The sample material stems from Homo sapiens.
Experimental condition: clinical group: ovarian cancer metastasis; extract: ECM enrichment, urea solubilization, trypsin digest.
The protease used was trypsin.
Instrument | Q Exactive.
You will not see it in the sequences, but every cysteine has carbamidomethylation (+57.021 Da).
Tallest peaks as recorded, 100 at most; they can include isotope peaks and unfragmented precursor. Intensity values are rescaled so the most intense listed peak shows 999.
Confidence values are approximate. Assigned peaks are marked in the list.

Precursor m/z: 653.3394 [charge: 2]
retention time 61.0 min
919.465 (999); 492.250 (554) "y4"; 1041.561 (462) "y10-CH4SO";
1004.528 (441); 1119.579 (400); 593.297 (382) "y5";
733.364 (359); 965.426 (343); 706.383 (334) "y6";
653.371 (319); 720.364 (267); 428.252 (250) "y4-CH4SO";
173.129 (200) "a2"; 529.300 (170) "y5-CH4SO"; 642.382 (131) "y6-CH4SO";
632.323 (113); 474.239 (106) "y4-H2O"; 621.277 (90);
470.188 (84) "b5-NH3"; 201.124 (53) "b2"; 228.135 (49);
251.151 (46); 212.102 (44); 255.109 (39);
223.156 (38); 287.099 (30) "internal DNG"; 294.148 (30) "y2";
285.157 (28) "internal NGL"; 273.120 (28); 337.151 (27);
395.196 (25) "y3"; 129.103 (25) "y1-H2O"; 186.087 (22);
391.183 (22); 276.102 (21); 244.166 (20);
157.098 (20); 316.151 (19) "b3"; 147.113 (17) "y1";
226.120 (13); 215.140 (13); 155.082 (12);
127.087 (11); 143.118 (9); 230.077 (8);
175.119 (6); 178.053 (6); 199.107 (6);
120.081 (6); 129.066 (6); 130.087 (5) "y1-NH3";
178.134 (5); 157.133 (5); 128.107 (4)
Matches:
1. SIDNGLLTPTM(+15.99)K: secure, 99%
Mods: oxidation on M11
Precursor mass error: -0.3 ppm
Matched intensity: 43%
Cleavages seen: 8 of 11
Source protein: Long-chain-fatty-acid--CoA ligase 1 (ACSL1, P33121)
Termini: one end was not made by the enzyme
Stretches of unproven order: S1-I2, N4-L6